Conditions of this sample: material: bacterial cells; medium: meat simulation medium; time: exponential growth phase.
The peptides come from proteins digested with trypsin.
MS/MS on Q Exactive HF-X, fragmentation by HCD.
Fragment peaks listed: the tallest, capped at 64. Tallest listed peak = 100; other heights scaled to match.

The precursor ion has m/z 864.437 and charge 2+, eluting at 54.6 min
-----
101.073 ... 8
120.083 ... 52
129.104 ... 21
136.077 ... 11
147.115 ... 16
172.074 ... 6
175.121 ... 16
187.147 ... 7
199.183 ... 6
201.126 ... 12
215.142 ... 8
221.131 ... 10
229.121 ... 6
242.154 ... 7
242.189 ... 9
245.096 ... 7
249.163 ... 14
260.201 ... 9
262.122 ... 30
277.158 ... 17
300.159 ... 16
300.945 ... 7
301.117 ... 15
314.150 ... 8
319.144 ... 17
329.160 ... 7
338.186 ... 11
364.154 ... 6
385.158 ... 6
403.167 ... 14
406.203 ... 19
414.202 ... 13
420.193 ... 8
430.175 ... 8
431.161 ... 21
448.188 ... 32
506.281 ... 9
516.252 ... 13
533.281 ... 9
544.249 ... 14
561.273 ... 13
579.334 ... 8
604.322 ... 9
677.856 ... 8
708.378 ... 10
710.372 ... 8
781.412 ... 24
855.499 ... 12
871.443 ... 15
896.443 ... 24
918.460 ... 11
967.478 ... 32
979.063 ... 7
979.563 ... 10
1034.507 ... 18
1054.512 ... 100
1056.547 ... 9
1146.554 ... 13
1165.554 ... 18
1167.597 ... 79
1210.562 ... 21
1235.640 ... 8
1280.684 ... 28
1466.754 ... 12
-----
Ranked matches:
#1 FNGEIISADAMQIYR | 99%
Chemical formula: C76H118N20O24S
Calculated monoisotopic mass: 1726.8349 Da
Residues whose order the peaks leave open: F1-N2, Q12-I13
Fragment assignments: y9 (1054.512) | y10 (1167.597) | imm. F (120.083) | y8 (967.478) | b4 (448.188) | b2 (262.122) | y11 (1280.684) | y7 (896.443) | y6 (781.412) | b4-NH3 (431.161) | b3 (319.144) | int. IY (277.158) | y1 (175.121) | int. GEI (300.159) | int. NGE (301.117) | int. IY-CO (249.163) | b5-NH3 (544.249) | b5 (561.273) | int. NGEI (414.202) | y13 (1466.754) | int. IS (201.126) | y2 (338.186) | imm. Y (136.077) | a5 (533.281) | y4 (579.334) | b4-H2O (430.175) | a4 (420.193) | imm. Q (101.073) | y5 (710.372) | b2-NH3 (245.096) | int. QI (242.154) | int. NG (172.074)